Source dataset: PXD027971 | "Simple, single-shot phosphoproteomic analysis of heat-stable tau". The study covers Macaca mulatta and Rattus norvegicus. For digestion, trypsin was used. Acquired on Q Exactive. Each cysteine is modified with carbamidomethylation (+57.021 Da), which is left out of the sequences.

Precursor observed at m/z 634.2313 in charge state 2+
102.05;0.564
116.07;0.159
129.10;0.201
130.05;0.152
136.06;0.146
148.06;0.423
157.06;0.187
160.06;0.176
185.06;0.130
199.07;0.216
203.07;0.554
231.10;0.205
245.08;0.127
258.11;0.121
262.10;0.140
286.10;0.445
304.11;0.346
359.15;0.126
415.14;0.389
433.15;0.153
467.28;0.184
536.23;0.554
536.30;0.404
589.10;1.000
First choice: SDTEQSEDNNE (near certain, 99%)
Modifications: none; Formula: C46H70N14O28; Mass error: -0.3 ppm; Matched intensity: 55%; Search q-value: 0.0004; Protein: Ankyrin-2 isoform 2 (ANK2, I2CXZ5); Species: Macaca mulatta
Fragment ions: immonium E at 102.05; y(1)-H2O at 130.05; y(1) at 148.06; b(2)-H2O at 185.06; b(2) at 203.07; internal-TE at 231.10; y(2)-NH3 at 245.08; internal-EQ at 258.11; y(2) at 262.10; b(3)-H2O at 286.10; b(3) at 304.11; internal-TEQ at 359.15; b(4)-H2O at 415.14; b(4) at 433.15